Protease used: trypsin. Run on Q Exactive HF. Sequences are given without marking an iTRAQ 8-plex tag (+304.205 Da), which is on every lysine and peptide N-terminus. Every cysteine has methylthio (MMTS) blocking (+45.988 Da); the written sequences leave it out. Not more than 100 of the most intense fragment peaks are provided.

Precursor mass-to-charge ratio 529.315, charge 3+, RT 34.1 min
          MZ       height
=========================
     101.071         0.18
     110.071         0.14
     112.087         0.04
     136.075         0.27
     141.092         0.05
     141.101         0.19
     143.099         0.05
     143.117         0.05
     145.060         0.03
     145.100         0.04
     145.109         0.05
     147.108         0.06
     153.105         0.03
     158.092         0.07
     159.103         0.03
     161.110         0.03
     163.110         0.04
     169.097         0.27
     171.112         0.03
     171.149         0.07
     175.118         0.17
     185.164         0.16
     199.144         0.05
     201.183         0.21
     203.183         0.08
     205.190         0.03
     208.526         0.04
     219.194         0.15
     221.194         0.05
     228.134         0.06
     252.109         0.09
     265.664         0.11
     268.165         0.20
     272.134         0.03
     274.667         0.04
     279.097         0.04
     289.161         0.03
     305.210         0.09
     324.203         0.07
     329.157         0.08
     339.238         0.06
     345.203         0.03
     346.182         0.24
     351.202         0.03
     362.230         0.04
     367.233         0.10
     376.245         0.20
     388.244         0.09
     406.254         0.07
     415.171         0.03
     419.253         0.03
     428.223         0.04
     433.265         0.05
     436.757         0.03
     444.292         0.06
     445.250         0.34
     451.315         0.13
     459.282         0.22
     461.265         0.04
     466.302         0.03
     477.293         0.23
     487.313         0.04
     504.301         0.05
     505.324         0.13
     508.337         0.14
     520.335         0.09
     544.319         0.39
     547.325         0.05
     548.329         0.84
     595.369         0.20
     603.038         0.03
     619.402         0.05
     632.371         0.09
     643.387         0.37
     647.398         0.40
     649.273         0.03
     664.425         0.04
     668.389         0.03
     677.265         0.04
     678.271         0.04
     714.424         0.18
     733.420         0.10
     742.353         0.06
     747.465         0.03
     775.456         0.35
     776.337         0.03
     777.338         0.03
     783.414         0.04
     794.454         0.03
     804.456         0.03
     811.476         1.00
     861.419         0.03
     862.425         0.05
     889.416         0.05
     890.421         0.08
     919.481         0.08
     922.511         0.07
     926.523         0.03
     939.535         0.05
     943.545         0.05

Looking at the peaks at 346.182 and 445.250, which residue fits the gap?
Gap 99.068: valine (V), residue mass 99.068.

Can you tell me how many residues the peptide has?
A total of 14 residues.

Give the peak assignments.
101.07 imm Q
112.09 imm R-NH3
141.10 internal PA-CO
143.12 internal AV-CO
158.09 y1-NH3
169.10 internal PA
171.11 internal AV
171.15 internal VV-CO
175.12 y1
199.14 internal VV
228.13 internal VQ
268.17 internal PAV
272.13 y3-NH3
289.16 y3
305.21 cleaved tag
329.16 y4-NH3
346.18 y4
367.23 internal PAVV
376.25 b1
428.22 y5-NH3
445.25 y5
459.28 b2-H2O
466.30 internal PAVVV
477.29 b2
520.34 a3
544.32 y6
548.33 b3
619.40 a4
643.39 y7
647.40 b4
714.42 y8
747.47 a5
775.46 b5
794.45 y9-NH3
811.48 y9
922.51 y10-NH3
926.52 b7-NH3
939.54 y10
943.55 b7

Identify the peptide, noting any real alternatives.
ATAVQPAVVVGGGR
ID confidence: 0.99

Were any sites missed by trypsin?
There are none.